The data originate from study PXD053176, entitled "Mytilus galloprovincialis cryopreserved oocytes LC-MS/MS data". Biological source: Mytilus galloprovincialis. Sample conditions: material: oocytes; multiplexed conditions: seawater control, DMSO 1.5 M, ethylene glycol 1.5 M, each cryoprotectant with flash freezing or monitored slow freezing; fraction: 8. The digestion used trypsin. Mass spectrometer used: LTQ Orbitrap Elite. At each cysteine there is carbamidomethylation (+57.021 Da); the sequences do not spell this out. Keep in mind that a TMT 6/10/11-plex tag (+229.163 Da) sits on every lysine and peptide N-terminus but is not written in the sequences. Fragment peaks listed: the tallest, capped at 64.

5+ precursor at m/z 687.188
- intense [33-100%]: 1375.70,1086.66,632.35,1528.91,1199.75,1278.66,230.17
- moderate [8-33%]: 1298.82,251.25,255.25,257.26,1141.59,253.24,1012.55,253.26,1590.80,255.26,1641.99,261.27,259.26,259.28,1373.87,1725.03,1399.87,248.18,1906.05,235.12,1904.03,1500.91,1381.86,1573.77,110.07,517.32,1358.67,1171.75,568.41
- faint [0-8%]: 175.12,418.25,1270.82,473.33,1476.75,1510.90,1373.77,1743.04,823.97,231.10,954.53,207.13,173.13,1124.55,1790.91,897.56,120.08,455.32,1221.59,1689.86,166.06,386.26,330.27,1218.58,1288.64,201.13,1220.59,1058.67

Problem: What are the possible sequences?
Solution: STVDPKLVTELTVNTPHEGYEKMR
Est. probability: 99%
Could also be: n/a

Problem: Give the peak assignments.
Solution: {"imm(H)": 110.07, "int(TV-CO)": 173.13, "y1": 175.12, "int(TV)": 201.13, "int(PH-CO)": 207.13, "whole tag": 230.17, "int(TE)": 231.10, "int(PH)": 235.12, "b2": 418.25, "int(PK)": 455.32, "b3": 517.32, "int(PKL)": 568.41, "b4": 632.35, "int(PKLVTE)": 897.56, "y6": 1012.55, "a6": 1058.67, "b6": 1086.66, "y7": 1141.59, "a7": 1171.75, "b7": 1199.75, "a8": 1270.82, "y8": 1278.66, "b8": 1298.82, "y9-NH3": 1358.67, "y9": 1375.70, "b9-H2O": 1381.86, "b9": 1399.87, "y10": 1476.75, "a10": 1500.91, "b10-H2O": 1510.90, "b10": 1528.91, "y11-NH3": 1573.77, "y11": 1590.80, "b11": 1641.99, "y12": 1689.86, "b12-H2O": 1725.03, "b12": 1743.04, "y13": 1790.91}

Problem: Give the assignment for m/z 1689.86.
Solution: m/z 1689.86, ion y12, the last 12 residues (VNTPHEGYEKMR), charge 1+.

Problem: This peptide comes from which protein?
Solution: Vitellinogen open beta-sheet domain-containing protein (MGAL_10B011716, A0A8B6HL13), residues 1583 to 1606; number of other genes with the same peptide: 1.